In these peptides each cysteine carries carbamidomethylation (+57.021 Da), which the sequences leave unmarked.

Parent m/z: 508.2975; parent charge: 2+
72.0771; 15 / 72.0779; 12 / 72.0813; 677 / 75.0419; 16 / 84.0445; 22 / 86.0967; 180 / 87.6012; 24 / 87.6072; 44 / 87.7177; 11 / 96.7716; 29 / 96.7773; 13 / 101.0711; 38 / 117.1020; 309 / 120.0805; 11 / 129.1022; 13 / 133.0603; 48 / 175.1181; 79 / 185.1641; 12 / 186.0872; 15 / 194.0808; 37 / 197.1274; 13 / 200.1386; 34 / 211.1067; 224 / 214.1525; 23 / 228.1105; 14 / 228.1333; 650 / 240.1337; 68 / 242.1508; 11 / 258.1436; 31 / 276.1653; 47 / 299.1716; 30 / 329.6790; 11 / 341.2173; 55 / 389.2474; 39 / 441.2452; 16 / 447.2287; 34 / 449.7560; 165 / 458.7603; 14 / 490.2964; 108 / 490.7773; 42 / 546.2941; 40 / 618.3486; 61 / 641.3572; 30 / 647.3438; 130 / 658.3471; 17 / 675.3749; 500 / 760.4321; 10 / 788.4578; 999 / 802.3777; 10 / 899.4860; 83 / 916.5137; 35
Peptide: VQLGQTLTR
How sure: very high, 99%
Formula: C43H78N14O14 | Calculated mass: 1014.5822 Da | Precursor error: -1.7 ppm | Share of listed intensity explained: 80% | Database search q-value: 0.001
What each peak is:
72.0771; 15 (unassigned) / 72.0779; 12 (unassigned) / 72.0813; 677 (immonium V) / 75.0419; 16 (unassigned) / 84.0445; 22 (immonium Q-NH3) / 86.0967; 180 (immonium L/I) / 87.6012; 24 (unassigned) / 87.6072; 44 (unassigned) / 87.7177; 11 (unassigned) / 96.7716; 29 (unassigned) / 96.7773; 13 (unassigned) / 101.0711; 38 (immonium Q) / 117.1020; 309 (unassigned) / 120.0805; 11 (unassigned) / 129.1022; 13 (unassigned) / 133.0603; 48 (unassigned) / 175.1181; 79 (y(1)) / 185.1641; 12 (unassigned) / 186.0872; 15 (int GQ) / 194.0808; 37 (unassigned) / 197.1274; 13 (unassigned) / 200.1386; 34 (a(2)) / 211.1067; 224 (b(2)-NH3) / 214.1525; 23 (int QL-CO) / 228.1105; 14 (unassigned) / 228.1333; 650 (b(2)) / 240.1337; 68 (unassigned) / 242.1508; 11 (int QL) / 258.1436; 31 (unassigned) / 276.1653; 47 (y(2)) / 299.1716; 30 (int QLG) / 329.6790; 11 (y(6)-NH3^2) / 341.2173; 55 (b(3)) / 389.2474; 39 (y(3)) / 441.2452; 16 (unassigned) / 447.2287; 34 (unassigned) / 449.7560; 165 (y(8)-H2O^2) / 458.7603; 14 (y(8)^2) / 490.2964; 108 (y(4)) / 490.7773; 42 (unassigned) / 546.2941; 40 (unassigned) / 618.3486; 61 (y(5)) / 641.3572; 30 (unassigned) / 647.3438; 130 (unassigned) / 658.3471; 17 (y(6)-NH3) / 675.3749; 500 (y(6)) / 760.4321; 10 (unassigned) / 788.4578; 999 (y(7)) / 802.3777; 10 (unassigned) / 899.4860; 83 (y(8)-NH3) / 916.5137; 35 (y(8))

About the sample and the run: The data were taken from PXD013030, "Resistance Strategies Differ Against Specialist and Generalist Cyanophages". Digestion protease: trypsin. These are HCD spectra acquired on Q Exactive.